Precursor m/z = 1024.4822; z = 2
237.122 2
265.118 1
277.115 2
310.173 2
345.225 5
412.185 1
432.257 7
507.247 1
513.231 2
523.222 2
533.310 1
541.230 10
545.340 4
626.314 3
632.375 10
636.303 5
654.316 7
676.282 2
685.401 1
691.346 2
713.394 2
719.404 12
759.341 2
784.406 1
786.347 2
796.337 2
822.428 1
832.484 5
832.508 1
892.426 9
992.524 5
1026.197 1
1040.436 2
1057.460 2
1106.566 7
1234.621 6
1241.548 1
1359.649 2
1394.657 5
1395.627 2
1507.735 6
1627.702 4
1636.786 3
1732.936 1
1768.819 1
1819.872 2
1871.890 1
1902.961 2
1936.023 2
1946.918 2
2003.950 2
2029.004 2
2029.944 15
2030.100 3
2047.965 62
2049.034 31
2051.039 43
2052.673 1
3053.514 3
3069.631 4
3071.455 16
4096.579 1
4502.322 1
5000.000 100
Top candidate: TYFELC[Carbamidomethyl]QNC[Carbamidomethyl]LSSLSGLR
Confidence in the match: 99%
Next best: none in contention
Modifications: carbamidomethylation on C6 and carbamidomethylation on C9; Monoisotopic mass: 2046.9503 Da; Precursor error: -0.2 ppm; Matched intensity: 40%; Cleavages seen: 14 of 16; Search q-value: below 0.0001; Observed mass: 2046.950 Da
What each peak is: 2047.965 -> prec, 719.404 -> y7, 632.375 -> y6, 541.230 -> b4, 892.426 -> y15 2+, 1106.566 -> y10, 432.257 -> y4, 654.316 -> b5, 1507.735 -> y13, 1234.621 -> y11, 832.484 -> y8, 636.303 -> b5-H2O, 345.225 -> y3, 1394.657 -> y12, 992.524 -> y9, 545.340 -> y5, 1636.786 -> y14, 626.314 -> a5, 796.337 -> b6-H2O, 237.122 -> a2, 1946.918 -> y16, 523.222 -> b4-H2O, 265.118 -> b2, 412.185 -> b3

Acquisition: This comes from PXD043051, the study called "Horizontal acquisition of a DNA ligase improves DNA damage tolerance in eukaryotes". Species: Adineta vaga. The proteins were cleaved with trypsin. Instrument used: timsTOF Pro.